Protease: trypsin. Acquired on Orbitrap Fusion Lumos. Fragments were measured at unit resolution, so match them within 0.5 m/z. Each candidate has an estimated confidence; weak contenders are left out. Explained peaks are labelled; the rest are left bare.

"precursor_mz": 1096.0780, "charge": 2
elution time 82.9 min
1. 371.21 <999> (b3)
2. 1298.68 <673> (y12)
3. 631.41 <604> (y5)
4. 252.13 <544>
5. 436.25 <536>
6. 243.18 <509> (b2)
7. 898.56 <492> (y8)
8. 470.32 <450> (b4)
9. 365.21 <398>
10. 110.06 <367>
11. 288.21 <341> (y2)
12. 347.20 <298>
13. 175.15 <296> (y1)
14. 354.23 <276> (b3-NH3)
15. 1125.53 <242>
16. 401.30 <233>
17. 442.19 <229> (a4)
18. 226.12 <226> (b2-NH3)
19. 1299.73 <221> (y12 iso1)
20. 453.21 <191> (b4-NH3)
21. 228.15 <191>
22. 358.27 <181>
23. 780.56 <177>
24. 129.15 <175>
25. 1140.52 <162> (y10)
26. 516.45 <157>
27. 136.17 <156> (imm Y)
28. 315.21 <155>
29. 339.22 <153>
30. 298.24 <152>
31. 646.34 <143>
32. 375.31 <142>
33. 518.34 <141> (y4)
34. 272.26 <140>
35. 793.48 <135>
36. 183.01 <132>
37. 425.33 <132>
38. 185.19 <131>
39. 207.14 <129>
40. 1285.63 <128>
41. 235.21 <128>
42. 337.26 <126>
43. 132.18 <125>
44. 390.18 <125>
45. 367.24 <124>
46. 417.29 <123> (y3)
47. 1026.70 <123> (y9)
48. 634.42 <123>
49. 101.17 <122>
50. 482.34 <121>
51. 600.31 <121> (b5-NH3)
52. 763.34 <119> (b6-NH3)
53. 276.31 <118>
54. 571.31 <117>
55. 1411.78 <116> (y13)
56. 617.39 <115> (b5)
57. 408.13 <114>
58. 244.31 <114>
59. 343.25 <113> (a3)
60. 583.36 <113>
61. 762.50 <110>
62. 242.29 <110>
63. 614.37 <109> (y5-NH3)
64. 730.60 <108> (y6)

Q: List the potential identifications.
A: NQQVFYIGTNQPAVLTEIR (very strong, 99%)

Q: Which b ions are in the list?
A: b2, b3, b4 and b5.

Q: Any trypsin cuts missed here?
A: Zero missed sites.

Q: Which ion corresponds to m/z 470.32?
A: m/z 470.32, ion b4, the first 4 residues (NQQV), charge 1+.

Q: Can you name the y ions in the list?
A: y1, y2, y3, y4, y5, y6, y8, y9, y10, y12 and y13.